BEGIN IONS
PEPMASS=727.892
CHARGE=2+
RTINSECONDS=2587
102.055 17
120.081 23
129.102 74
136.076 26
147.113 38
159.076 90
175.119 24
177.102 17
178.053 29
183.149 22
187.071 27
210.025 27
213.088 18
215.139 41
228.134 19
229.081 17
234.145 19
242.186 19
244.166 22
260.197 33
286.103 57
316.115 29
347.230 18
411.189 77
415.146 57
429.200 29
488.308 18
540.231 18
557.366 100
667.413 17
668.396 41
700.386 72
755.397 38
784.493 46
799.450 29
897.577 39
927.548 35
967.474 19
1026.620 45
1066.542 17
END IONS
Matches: {"[+27.9949]-AEGEIKVPDVELK": "probable, 90%"}
Modified residues: formylation on the N-terminus; Elemental formula: C64H107N15O23; Explained intensity: 43%; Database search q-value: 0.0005; Protein: AHNAK nucleoprotein (Ahnak, E9Q616); Protein positions: 842-854; Species: Mus musculus; Order not fixed by the main ion series: A1-E2, P8-D9
Peak assignments: y1-18 = 129.102; y6 = 700.386; b3 = 286.103; b4 = 415.146; y1 = 147.113; b7 = 755.397; y8 = 927.548; y2 = 260.197; internal EGEI = 429.200; y7 = 799.450; internal EGE = 316.115; y2-18 = 242.186; b9 = 967.474; y4 = 488.308; b10 = 1066.542; immonium E = 102.055; b2 = 229.081

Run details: The sample is from Mus musculus. The protease here was trypsin. Tandem mass spectra were obtained on Orbitrap Eclipse by means of HCD fragmentation.